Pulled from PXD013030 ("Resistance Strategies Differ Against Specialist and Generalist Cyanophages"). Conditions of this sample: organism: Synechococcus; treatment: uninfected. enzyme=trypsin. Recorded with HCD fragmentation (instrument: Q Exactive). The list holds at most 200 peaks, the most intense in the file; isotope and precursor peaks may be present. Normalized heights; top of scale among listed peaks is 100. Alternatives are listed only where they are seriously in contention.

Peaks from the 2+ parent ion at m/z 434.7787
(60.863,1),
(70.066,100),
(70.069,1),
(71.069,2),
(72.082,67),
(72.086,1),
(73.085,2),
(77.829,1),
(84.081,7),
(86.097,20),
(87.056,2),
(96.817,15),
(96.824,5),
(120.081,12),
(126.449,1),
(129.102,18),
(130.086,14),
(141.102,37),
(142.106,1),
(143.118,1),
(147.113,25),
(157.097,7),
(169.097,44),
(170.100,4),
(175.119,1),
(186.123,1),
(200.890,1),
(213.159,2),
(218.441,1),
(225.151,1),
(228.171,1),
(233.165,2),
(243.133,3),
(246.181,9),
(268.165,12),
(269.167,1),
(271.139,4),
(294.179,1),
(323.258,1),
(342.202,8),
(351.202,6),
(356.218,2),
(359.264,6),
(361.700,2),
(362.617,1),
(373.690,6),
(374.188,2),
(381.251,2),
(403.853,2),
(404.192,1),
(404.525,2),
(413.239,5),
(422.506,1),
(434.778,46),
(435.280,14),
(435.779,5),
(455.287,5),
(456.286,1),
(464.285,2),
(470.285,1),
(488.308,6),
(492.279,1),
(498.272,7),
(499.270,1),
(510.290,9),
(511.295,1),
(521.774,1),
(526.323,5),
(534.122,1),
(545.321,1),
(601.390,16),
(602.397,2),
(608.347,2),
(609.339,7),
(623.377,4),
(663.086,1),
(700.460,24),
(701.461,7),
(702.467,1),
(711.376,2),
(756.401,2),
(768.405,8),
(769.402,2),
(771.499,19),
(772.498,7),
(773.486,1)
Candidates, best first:
  PAVLELVK	99%
Modified residues: none
Chemical formula: C41H73N9O11
Calculated monoisotopic mass: 867.5430 Da
Matched intensity: 81%
Backbone bonds with an ion: 7 of 7
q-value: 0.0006
Neutral mass: 867.543 Da
Specificity: one end was not made by the enzyme
Order taken from the database: none
Identified fragments: 70.07: P immonium; 71.07: P immonium 13C; 72.08: V immonium; 73.09: V immonium 13C; 84.08: K-NH3 immonium; 86.10: L/I immonium; 129.10: y1-H2O; 130.09: y1-NH3; 141.10: a2; 142.11: a2 13C; 147.11: y1; 169.10: b2; 170.10: b2 13C; 213.16: int VL; 228.17: y2-H2O; 243.13: int LE; 246.18: y2; 268.17: b3; 269.17: b3 13C; 342.20: int VLE; 356.22: int LEL; 359.26: y3; 381.25: b4; 413.24: int AVLE; 434.78: precursor^2+; 435.28: precursor^2+ 13C; 435.78: precursor^2+ 13C2; 455.29: int VLEL; 456.29: int VLEL 13C; 488.31: y4; 492.28: b5-H2O; 510.29: b5; 511.30: b5 13C; 601.39: y5; 602.40: y5 13C; 623.38: b6; 700.46: y6; 701.46: y6 13C; 702.47: y6 13C2; 771.50: y7; 772.50: y7 13C